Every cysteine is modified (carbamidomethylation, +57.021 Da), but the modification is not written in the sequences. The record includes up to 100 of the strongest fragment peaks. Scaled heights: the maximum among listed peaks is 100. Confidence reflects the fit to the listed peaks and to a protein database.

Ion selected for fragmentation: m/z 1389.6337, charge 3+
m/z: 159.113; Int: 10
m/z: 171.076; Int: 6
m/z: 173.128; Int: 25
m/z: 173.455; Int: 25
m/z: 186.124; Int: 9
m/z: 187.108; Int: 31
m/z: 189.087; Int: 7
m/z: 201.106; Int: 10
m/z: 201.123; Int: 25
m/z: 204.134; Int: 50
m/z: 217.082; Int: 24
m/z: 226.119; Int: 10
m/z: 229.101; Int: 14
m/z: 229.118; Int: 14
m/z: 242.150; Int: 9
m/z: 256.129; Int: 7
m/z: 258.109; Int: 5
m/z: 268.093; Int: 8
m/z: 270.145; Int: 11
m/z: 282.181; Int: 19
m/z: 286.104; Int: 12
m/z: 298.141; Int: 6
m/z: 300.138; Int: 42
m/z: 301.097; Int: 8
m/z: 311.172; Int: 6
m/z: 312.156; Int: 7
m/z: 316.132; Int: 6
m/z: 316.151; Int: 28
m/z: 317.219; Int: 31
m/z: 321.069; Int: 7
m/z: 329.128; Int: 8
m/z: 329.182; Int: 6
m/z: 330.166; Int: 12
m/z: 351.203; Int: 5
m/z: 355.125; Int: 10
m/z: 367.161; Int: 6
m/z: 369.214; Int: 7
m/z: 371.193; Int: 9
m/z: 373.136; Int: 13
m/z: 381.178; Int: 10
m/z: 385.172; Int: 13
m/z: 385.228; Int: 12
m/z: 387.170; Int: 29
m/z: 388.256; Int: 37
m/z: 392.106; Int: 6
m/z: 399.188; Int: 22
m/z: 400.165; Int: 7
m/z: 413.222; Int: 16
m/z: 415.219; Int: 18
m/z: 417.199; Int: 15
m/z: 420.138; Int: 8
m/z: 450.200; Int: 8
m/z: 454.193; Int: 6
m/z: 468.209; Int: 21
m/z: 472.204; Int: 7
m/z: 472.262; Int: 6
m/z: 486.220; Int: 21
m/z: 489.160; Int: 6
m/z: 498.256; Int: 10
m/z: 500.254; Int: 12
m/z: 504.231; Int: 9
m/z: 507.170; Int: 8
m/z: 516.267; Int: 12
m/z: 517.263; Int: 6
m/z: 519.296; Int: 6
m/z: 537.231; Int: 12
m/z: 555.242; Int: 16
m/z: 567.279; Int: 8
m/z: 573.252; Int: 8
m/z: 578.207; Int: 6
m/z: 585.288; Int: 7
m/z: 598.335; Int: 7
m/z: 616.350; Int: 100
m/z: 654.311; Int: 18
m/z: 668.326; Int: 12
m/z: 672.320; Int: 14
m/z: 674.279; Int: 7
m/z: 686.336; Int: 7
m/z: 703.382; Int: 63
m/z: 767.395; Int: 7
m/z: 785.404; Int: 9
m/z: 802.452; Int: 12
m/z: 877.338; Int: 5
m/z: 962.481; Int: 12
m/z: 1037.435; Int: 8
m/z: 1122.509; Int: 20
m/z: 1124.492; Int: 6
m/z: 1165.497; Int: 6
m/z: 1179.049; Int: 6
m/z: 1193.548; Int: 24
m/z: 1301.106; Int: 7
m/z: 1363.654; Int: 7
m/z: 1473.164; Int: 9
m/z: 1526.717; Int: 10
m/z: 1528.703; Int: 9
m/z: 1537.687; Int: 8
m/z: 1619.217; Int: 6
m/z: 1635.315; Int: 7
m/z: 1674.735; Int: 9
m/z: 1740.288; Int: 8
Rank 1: VSIDTSSLQYENDDIMRPQFGEDYGIACCVSPMAIGK
Confidence: 90%
Lower-ranked matches: nothing close
PTMs: only the fixed ones
Molecular formula: C177H276N46O62S4
Calculated monoisotopic mass: 4165.8741 Da
Mass error: +1.2 ppm
Bond coverage: 15 of 36
From protein: Formate acetyltransferase (pflB, D5RDZ7)
Protein positions: 378-414
Species: Fusobacterium nucleatum
Neutral mass: 4165.879 Da
Assignments:
ion	m/z
y3++	159.113
y2-H2O+	186.124
b2+	187.108
y2+	204.134
int. GIA	242.150
b3-H2O+	282.181
int. SID-H2O	298.141
int. PMA	300.138
int. SLQ-H2O	311.172
int. IDT-H2O	312.156
int. SPM	316.132
int. SID	316.151
y3+	317.219
int. SLQ	329.182
int. IDT	330.166
int. SPMA	387.170
y4+	388.256
int. ACC	392.106
int. PMAI	413.222
b4+	415.219
int. SIDT	417.199
int. CCV	420.138
b5-H2O+	498.256
int. CCVS	507.170
b5+	516.267
y5+	519.296
b6-H2O+	585.288
y6+	616.350
b7-H2O+	672.320
int. PQFGED	674.279
y7+	703.382
b8-H2O+	785.404
y8+	802.452
y9+	962.481
y10+	1122.509
y11+	1193.548
y13+	1363.654
y14+	1526.717

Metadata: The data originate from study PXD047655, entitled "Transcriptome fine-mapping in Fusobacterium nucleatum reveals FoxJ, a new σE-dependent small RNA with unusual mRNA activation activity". Species: Fusobacterium nucleatum subsp. nucleatum ATCC 23726. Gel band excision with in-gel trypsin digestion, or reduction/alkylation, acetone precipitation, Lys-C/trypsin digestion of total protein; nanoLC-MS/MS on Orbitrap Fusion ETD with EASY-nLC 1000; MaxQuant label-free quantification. Sample conditions: strain: ATCC 23726; material: cells; genome: NZ_CP028109.1. Cleavage enzyme: trypsin. Acquisition: HCD on Orbitrap Fusion.